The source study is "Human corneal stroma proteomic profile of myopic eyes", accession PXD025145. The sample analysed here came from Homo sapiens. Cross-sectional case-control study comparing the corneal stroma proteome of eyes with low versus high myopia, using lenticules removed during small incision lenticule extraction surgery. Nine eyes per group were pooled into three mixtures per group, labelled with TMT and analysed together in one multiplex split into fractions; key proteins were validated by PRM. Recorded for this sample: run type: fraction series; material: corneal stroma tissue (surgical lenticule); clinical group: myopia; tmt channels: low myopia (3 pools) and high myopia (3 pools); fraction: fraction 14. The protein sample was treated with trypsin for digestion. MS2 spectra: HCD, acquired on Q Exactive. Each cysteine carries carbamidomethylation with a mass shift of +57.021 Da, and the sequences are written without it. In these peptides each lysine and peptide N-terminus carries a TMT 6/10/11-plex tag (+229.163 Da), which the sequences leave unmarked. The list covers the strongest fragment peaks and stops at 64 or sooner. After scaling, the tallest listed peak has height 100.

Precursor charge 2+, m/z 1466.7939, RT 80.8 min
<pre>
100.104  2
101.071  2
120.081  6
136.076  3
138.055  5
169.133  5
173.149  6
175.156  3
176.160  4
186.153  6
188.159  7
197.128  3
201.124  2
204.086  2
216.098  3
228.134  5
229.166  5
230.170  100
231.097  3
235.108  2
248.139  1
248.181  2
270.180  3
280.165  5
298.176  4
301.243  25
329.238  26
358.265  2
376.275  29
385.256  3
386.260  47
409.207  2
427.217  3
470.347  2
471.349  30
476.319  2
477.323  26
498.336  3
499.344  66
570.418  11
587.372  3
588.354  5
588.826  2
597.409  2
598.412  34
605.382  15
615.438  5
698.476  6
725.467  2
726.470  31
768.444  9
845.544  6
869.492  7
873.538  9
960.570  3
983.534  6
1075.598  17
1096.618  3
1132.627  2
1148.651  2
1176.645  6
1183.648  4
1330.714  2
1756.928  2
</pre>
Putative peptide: VGLVQFSDTPVTEFSLNTYQTK - firm
Mods: only the fixed ones
Chemical formula: C128[13C]8H212N28[15N]2O41
Calculated monoisotopic mass: 2931.5635 Da
Error: +3.3 ppm
Cleavages seen: 18 of 21
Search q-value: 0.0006
Measured neutral mass: 2931.573 Da
Residues whose order the peaks leave open: P10-E13
Fragment annotation: 376.275 is y1 | 477.323 is y2 | 605.382 is y3 | 768.444 is y4 | 869.492 is y5 | 983.534 is y6 | 1096.618 is y7 | 1183.648 is y8 | 1330.714 is y9 | 1756.928 is y13 | 329.238 is b1 | 386.260 is b2 | 499.344 is b3 | 598.412 is b4 | 726.470 is b5 | 873.538 is b6 | 960.570 is b7 | 1075.598 is b8 | 1176.645 is b9 | 587.372 is y3-H2O | 588.354 is y3-NH3 | 301.243 is a1 | 358.265 is a2 | 471.349 is a3 | 570.418 is a4 | 698.476 is a5 | 845.544 is a6 | 1148.651 is a9 | 169.133 is internal PV-CO | 197.128 is internal PV | 201.124 is internal VT | 216.098 is internal NT | 228.134 is internal VQ | 231.097 is internal TE | 235.108 is internal FS | 270.180 is internal GLV | 280.165 is internal TPV-H2O | 298.176 is internal TPV | 427.217 is internal PVTE | 101.071 is imm Q | 120.081 is imm F | 136.076 is imm Y | 230.170 is whole tag